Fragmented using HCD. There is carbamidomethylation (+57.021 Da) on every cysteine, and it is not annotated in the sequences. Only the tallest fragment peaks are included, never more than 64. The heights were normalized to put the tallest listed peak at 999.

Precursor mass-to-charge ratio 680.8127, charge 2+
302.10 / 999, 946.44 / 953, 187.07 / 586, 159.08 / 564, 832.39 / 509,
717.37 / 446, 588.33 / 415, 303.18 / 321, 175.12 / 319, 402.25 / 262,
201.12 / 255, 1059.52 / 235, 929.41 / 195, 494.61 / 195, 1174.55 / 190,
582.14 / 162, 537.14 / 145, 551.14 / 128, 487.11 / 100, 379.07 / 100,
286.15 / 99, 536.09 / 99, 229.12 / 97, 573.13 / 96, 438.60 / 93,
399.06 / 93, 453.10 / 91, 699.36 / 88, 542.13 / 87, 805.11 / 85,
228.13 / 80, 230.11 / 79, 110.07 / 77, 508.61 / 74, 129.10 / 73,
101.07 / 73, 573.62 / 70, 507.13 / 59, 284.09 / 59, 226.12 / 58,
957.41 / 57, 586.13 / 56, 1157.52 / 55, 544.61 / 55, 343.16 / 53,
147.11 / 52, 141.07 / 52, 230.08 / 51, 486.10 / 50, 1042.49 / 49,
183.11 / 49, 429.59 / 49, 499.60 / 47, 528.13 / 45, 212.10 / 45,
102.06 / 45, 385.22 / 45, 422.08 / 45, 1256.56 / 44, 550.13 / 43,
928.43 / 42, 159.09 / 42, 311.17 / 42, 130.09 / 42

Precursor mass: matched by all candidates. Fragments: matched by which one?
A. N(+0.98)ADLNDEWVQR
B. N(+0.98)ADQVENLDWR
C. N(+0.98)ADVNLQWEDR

N(+0.98)ADLNDEWVQR, labeled A. Matched b and y ions per candidate: 11 for A, 6 for B and 5 for C.

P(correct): 99%
Fragment assignments:
101.07,Imm-Q
102.06,Imm-E
159.08,a2
159.09,Imm-W
175.12,y1
187.07,b2
201.12,internal-DL-28
228.13,internal-LN
229.12,internal-DL
230.08,internal-ND
284.09,b3-18
286.15,y2-17
302.10,b3
303.18,y2
343.16,internal-DLN
385.22,y3-17
402.25,y3
588.33,y4
699.36,y5-18
717.37,y5
832.39,y6
928.43,y7-18
929.41,y7-17
946.44,y7
1042.49,y8-17
1059.52,y8
1157.52,y9-17
1174.55,y9